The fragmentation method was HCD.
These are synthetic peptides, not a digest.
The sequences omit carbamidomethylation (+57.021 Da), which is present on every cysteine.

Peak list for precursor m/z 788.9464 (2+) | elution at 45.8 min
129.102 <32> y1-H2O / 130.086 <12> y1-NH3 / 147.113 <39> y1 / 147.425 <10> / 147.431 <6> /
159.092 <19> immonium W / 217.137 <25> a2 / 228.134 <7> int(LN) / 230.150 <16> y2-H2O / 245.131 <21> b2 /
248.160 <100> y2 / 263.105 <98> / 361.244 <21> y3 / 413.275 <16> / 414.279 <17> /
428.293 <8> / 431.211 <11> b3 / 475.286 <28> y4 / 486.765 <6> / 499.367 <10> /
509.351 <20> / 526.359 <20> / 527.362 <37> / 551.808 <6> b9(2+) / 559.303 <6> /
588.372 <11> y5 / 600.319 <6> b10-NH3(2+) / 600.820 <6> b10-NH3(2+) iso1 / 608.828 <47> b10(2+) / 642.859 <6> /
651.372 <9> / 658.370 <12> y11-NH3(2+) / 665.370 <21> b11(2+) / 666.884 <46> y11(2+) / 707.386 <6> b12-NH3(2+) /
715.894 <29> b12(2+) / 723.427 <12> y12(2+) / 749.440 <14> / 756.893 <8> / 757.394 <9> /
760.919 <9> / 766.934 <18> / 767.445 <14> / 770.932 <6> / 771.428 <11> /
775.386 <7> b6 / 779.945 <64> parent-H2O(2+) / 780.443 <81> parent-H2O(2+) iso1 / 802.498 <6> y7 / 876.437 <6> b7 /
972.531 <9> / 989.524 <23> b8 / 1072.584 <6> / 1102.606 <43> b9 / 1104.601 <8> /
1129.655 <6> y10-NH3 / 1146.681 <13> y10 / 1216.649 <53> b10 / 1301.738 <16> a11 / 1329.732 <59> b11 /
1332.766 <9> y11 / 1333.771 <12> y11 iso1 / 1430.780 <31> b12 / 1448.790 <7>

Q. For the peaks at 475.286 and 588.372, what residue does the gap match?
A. A gap of 113.086 fits leucine or isoleucine (L/I), residue mass 113.084.

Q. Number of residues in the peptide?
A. 13 residues.

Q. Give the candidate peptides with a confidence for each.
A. MLWSTRTLLNITK
Conf.: 99%
Alternatives: none close

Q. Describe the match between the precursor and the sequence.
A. The expected m/z is 788.9476, making the error -1.5 ppm.

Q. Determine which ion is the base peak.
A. That's y2 at m/z 248.160, in other words the last 2 residues (TK), charge 1+.